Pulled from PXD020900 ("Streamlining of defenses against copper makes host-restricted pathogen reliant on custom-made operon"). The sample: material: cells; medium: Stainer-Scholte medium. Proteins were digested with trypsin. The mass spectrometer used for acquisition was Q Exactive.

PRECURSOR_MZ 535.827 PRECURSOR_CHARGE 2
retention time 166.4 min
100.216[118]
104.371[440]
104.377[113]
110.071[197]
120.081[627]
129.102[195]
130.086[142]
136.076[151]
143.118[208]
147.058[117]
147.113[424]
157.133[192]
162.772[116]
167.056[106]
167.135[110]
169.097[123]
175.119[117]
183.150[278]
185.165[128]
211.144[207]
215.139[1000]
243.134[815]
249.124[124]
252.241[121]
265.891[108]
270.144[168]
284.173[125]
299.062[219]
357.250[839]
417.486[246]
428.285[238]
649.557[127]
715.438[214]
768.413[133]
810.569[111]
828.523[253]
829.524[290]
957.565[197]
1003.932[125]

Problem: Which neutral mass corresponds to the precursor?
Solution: First m/z − 1.00728, then × 2: 1069.639 Da.

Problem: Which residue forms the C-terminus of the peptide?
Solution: K = lysine.

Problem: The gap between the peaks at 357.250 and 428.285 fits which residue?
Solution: Delta = 71.035; match: alanine (A) (residue mass 71.037).

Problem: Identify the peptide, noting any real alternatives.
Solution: IELSSLAPLK
How sure: 99%

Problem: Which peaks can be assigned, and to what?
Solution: y1 = 147.113 | y3 = 357.250 | y4 = 428.285 | y7 = 715.438 | y8 = 828.523 | y9 = 957.565 | b2 = 243.134 | y1-H2O = 129.102 | y1-NH3 = 130.086 | a2 = 215.139 | int(AP) = 169.097 | int(PL-CO) = 183.150 | int(PL) = 211.144

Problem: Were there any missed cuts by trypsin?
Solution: Count: 0.

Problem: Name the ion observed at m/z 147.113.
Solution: The signal at m/z 147.113 corresponds to y1, namely the last residue (K), charge 1+.

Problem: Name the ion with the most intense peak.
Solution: m/z: 215.139 | Ion: a2 | Description: the first 2 residues (IE), charge 1+, minus CO